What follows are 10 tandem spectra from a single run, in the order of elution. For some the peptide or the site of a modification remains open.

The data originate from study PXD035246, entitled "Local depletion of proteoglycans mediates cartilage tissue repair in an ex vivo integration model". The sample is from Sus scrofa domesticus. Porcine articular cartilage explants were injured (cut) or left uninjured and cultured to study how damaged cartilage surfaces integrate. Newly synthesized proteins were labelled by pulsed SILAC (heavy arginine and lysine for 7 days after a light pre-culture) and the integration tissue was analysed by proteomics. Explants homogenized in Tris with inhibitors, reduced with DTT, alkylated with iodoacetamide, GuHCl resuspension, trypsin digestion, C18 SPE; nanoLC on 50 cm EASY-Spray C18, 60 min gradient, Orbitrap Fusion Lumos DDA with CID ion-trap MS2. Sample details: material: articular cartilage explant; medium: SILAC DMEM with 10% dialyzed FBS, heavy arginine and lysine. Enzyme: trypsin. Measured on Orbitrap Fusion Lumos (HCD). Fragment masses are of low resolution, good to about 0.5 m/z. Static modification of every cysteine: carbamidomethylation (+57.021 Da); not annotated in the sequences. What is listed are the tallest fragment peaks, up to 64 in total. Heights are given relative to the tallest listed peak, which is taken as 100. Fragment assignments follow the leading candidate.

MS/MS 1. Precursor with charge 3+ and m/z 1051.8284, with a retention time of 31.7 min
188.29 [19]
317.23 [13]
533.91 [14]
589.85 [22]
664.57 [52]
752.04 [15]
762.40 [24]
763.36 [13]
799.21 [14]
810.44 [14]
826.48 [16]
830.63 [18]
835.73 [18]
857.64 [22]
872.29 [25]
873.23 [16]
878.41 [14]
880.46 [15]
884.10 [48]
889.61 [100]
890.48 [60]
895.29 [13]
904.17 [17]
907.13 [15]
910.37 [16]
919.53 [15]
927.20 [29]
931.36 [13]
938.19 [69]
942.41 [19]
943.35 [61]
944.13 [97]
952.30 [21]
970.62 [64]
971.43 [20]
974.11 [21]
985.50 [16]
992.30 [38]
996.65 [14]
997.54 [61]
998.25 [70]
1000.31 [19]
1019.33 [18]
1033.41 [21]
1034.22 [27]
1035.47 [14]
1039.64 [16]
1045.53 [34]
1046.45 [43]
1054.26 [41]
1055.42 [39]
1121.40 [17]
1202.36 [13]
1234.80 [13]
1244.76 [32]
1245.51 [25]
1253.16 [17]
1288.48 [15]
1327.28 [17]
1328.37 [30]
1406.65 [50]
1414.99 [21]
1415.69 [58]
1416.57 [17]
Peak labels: none
First choice: no peptide assigned

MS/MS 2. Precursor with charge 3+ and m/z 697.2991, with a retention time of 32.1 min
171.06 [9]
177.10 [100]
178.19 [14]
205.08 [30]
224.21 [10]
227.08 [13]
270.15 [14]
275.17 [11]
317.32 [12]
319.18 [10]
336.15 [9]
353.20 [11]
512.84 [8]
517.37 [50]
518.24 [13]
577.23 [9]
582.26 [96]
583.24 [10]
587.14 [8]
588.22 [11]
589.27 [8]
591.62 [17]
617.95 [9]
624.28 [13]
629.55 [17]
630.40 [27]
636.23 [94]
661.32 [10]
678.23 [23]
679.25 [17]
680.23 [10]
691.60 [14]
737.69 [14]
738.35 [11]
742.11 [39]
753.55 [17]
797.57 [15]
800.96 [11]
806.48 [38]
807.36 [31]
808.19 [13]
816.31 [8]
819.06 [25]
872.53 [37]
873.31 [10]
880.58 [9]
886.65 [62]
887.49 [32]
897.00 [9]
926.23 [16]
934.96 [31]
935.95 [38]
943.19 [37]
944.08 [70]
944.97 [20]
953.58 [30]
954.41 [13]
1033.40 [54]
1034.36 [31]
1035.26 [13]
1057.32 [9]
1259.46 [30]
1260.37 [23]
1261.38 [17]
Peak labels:
270.15  y2 +DK[Label:13C(6)15N(2)]
577.23  y4 +CF
678.23  y5 +T
1033.40  y8 +PEE
517.37  y8²⁺
1259.46  y10 +PE
630.40  y10²⁺
742.11  y12²⁺ +SK[Label:13C(6)15N(2)]
806.48  y13²⁺ +E
886.65  y14²⁺ +C
943.19  y15²⁺ +N
205.08  b2 +GF
319.18  b3 +N
1057.32  b9
177.10  a2
1034.36  y8+i
1260.37  y10+i
First choice: GFNCESK[Label:13C(6)15N(2)]PEPEETCFDK[Label:13C(6)15N(2)]
Reliability: very strong

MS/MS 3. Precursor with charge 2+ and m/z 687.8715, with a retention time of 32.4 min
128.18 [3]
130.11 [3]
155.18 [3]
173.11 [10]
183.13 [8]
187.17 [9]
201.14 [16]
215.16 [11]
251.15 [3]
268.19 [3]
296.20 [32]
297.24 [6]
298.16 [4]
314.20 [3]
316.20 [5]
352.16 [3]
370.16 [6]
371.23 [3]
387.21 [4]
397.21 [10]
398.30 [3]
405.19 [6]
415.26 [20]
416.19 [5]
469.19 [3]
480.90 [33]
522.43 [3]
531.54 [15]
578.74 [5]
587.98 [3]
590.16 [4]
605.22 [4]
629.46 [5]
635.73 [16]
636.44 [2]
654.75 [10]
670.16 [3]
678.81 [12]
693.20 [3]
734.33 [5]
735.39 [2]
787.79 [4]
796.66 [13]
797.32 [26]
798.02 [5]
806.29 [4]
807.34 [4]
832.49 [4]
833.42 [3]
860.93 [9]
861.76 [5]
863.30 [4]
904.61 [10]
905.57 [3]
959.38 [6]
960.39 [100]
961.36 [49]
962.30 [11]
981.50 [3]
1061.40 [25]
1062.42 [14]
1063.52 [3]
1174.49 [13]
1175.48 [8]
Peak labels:
155.18  y1 +K[Label:13C(6)15N(2)]
268.19  y2 +L
405.19  y3 +H
605.22  y5 +EA
734.33  y6 +E
863.30  y7 +E
960.39  y8 +P
480.90  y8²⁺
1061.40  y9 +T
531.54  y9²⁺
1174.49  y10 +L
201.14  b2 +VT
314.20  b3 +L
415.26  b4 +T
251.15  y2-NH3
183.13  b2-H2O
296.20  b3-H2O
397.21  b4-H2O
173.11  a2
678.81  precursor-H2O²⁺
398.30  b4-H2O+i
416.19  b4+i
735.39  y6+i
961.36  y8+i
1062.42  y9+i
1175.48  y10+i
First choice: VTLTPEEEAHLK[Label:13C(6)15N(2)]
Reliability: very strong

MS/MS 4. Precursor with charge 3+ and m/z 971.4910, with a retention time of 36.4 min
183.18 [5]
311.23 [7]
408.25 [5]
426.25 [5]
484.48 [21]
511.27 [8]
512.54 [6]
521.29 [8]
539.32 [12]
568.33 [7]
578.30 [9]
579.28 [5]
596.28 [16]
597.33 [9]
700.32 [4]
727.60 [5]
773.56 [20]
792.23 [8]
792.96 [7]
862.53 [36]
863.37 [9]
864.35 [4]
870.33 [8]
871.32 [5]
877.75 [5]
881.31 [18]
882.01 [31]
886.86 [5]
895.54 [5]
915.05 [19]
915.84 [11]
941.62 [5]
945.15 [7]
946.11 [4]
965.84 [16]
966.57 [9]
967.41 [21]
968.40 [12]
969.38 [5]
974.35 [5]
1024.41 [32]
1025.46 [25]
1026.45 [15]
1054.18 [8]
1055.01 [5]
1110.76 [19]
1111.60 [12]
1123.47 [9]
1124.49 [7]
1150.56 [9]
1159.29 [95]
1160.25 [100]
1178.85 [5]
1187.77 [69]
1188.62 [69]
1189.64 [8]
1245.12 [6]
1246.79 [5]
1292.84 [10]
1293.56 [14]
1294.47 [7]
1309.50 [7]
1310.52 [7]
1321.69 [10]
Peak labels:
700.32  y8
870.33  y10 +P[Oxidation]G
967.41  y11 +P
484.48  y11²⁺
1024.41  y12 +G
1123.47  y13 +V
1309.50  y15 +GE
1054.18  y24²⁺
1110.76  y25²⁺ +P[Oxidation]
1159.29  y26²⁺ +P
1187.77  y27²⁺ +G
792.23  y27³⁺
1292.84  y29²⁺ +PI
862.53  y29³⁺
881.31  y30³⁺ +G
915.05  y31³⁺ +T
426.25  b5
539.32  b6 +I
596.28  b7 +G
895.54  b20²⁺
945.15  b21²⁺ +V
408.25  b5-H2O
521.29  b6-H2O
578.30  b7-H2O
511.27  a6
568.33  a7
871.32  y10+i
968.40  y11+i
1124.49  y13+i
1310.52  y15+i
First choice: GLTGPIGPP[Oxidation]GP[Oxidation]AGANGEKGEVGPP[Oxidation]GPAGTAGAR
Reliability: very weak

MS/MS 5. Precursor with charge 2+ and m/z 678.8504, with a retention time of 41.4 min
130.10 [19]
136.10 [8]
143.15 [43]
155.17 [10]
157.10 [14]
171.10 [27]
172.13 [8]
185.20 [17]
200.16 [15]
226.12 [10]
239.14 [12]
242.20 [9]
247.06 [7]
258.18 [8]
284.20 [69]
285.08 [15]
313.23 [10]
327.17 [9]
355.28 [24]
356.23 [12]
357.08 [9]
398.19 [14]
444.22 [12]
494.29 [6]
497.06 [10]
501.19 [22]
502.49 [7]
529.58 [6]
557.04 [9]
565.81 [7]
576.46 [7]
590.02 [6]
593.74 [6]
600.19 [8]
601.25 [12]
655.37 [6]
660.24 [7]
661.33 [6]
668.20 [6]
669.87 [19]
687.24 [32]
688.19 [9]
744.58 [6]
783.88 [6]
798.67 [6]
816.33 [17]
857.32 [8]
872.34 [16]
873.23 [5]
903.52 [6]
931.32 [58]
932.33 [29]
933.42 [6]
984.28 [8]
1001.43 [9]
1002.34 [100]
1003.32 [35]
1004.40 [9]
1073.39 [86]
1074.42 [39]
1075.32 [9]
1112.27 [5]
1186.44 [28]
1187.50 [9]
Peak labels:
155.17  y1 +K[Label:13C(6)15N(2)]
226.12  y2 +A
444.22  y4 +SM
501.19  y5 +G
600.19  y6 +V
687.24  y7 +S
816.33  y8 +E
931.32  y9 +D
1002.34  y10 +A
1073.39  y11 +A
1186.44  y12 +L
593.74  y12²⁺
171.10  b2 +GI
284.20  b3 +L
355.28  b4 +A
984.28  y10-H2O
143.15  a2
327.17  a4
398.19  a5
669.87  precursor-H2O²⁺
688.19  y7+i
932.33  y9+i
1003.32  y10+i
1074.42  y11+i
1187.50  y12+i
First choice: GILAADESVGSMAK[Label:13C(6)15N(2)]
Reliability: very strong

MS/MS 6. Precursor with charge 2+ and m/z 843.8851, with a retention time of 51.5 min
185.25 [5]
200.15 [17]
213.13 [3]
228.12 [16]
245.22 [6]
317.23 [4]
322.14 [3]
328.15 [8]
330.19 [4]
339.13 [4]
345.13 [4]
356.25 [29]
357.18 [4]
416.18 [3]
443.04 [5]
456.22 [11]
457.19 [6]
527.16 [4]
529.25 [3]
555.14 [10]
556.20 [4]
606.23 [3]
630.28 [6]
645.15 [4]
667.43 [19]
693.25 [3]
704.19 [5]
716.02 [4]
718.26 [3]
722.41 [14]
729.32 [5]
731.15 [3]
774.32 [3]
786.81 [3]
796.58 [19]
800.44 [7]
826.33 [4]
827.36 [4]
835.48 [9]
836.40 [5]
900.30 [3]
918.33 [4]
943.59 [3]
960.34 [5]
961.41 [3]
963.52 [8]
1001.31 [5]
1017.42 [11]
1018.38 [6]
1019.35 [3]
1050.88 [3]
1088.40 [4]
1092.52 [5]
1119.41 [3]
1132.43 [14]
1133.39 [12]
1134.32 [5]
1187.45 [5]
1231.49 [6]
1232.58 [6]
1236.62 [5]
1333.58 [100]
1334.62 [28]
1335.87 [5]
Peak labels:
330.19  y3 +SSH
443.04  y4 +L
606.23  y5 +Y
693.25  y6 +S
960.34  y9 +PGL
1017.42  y10 +G
1132.43  y11 +D
1231.49  y12 +V
213.13  b2 +DP
328.15  b3 +D
456.22  b4 +Q
555.14  b5 +V
527.16  a5
556.20  b5+i
961.41  y9+i
1018.38  y10+i
1133.39  y11+i
1232.58  y12+i
First choice: DPDQVDGPGLSYLSSH
Reliability: strong

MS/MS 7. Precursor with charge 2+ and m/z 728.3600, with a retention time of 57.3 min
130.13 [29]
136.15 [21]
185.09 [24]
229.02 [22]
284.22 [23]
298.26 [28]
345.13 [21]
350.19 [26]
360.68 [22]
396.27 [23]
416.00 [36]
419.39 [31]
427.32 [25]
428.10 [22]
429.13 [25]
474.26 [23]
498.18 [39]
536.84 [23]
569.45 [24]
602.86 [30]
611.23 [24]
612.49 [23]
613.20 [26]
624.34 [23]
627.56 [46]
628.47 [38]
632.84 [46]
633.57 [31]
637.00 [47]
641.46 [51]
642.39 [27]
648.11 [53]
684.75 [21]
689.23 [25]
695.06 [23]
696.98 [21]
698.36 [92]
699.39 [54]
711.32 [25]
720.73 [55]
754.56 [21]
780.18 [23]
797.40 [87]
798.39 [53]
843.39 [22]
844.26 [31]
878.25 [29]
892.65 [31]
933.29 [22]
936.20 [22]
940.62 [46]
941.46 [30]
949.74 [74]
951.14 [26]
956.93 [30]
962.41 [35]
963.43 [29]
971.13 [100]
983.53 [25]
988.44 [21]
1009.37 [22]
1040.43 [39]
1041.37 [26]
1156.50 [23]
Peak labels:
185.09  y1 +R[Label:13C(6)15N(4)]
298.26  y2 +L
498.18  y4 +AE
611.23  y5 +L
698.36  y6 +S
797.40  y7 +V
983.53  y8 +W
1040.43  y9 +G
416.00  b5
699.39  y6+i
798.39  y7+i
1041.37  y9+i
First choice: AGDGDGWVSLAELR[Label:13C(6)15N(4)]
Reliability: very strong

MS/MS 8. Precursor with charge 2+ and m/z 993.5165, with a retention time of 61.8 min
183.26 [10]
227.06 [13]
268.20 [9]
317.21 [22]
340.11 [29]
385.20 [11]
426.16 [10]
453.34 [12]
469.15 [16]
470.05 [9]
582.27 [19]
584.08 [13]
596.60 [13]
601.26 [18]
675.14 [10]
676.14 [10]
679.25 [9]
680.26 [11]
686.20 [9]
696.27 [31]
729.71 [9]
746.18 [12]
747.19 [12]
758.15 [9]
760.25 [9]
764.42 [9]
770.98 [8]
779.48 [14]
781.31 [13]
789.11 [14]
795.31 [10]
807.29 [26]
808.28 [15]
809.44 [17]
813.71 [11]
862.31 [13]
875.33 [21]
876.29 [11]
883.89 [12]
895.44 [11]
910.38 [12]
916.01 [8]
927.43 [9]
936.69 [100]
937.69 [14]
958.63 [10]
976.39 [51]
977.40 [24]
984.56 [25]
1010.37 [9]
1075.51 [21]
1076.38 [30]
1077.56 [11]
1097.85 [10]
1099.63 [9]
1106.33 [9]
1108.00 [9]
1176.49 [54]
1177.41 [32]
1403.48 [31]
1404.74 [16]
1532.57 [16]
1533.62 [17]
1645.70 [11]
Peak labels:
317.21  y3 +GLK
675.14  y6 +GWD
746.18  y7 +A
875.33  y8 +E
976.39  y9 +T
1075.51  y10 +V
1176.49  y11 +T
1403.48  y13 +NL
1532.57  y14 +E
1645.70  y15 +L
936.69  y17²⁺ +PE
340.11  b3 +IPE
453.34  b4 +L
582.27  b5 +E
696.27  b6 +N
809.44  b7 +L
910.38  b8 +T
601.26  y5-NH3
679.25  b6-NH3
781.31  a7
876.29  y8+i
977.40  y9+i
1177.41  y11+i
1533.62  y14+i
First choice: IPELENLTVTEAGWDGLK picked at isotope +1
Reliability: very strong

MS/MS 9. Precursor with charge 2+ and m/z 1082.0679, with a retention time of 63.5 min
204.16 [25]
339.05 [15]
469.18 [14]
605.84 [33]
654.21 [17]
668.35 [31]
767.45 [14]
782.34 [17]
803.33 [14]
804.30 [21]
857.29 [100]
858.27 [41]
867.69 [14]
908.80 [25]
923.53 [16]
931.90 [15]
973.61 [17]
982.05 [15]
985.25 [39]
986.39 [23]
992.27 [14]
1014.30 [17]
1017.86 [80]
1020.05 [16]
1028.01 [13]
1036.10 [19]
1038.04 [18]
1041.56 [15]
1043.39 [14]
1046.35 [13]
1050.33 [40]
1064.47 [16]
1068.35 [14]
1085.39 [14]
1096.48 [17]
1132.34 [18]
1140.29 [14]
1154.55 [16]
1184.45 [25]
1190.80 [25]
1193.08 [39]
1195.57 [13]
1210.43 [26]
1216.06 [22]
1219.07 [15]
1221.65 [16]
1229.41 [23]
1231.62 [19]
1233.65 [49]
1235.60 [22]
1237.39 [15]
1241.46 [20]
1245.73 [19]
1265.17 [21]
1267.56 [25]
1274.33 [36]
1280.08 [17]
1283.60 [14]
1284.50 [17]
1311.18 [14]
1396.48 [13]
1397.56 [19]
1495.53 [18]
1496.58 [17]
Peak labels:
469.18  y4
782.34  y7 +LAE
1154.55  y10 +EEN
1283.60  y11 +E
1396.48  y12 +L
1495.53  y13 +V
668.35  b7
767.45  b8 +V
1267.56  b12
1496.58  y13+i
First choice: VAIAALEVLEEENLAENAEK[Label:13C(6)15N(2)]
Reliability: weak

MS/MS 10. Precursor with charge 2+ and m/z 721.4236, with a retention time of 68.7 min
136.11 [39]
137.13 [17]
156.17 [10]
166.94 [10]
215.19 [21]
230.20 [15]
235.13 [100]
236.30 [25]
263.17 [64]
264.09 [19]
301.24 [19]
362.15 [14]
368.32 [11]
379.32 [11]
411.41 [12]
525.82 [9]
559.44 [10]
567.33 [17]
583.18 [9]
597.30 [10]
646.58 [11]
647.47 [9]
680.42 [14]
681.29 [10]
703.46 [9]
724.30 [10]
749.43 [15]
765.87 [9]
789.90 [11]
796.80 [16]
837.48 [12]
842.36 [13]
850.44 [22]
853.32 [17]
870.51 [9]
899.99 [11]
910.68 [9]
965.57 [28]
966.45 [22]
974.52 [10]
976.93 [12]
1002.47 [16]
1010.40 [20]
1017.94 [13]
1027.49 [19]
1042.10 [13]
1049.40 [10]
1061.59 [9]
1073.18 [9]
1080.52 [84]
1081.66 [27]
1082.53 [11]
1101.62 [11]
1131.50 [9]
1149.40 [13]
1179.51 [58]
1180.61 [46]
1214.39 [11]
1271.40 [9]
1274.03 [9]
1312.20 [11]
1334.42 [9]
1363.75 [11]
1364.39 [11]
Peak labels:
567.33  y5
680.42  y6 +I
850.44  y8 +GL
965.57  y9 +D
1080.52  y10 +D
1179.51  y11 +V
263.17  b2 +VY
362.15  b3 +V
235.13  a2
136.11  Y immonium
1081.66  y10+i
1180.61  y11+i
First choice: VYVDDGLISLLVK[Label:13C(6)15N(2)]
Reliability: very strong